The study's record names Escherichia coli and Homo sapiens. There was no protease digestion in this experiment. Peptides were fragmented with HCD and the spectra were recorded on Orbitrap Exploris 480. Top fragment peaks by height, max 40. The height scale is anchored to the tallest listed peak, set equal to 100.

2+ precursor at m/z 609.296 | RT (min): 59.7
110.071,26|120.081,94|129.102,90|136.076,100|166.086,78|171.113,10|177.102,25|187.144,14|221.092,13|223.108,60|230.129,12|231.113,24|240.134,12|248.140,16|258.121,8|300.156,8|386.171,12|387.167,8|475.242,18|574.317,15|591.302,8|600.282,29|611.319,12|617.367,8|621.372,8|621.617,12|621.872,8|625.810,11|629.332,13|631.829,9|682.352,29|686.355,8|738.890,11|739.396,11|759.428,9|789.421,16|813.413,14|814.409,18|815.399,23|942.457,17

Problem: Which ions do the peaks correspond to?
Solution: 120.081 = immonium F; 136.076 = immonium Y; 166.086 = y1; 171.113 = LG internal; 221.092 = YG internal; 223.108 = y2; 248.140 = a2; 258.121 = b2-H2O; 300.156 = LGE internal; 386.171 = y3; 387.167 = b3-H2O; 629.332 = b5-NH3; 686.355 = b6-NH3; 813.413 = y7; 814.409 = b7-H2O; 815.399 = b7-NH3; 942.457 = y8

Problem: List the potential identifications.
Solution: QFEKLGEYGF, high

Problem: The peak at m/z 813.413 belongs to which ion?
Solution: m/z 813.413: y7, the last 7 residues (KLGEYGF), charge 1+.

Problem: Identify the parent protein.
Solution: Albumin (ALB, P02769, Bos taurus), residues 417 to 426.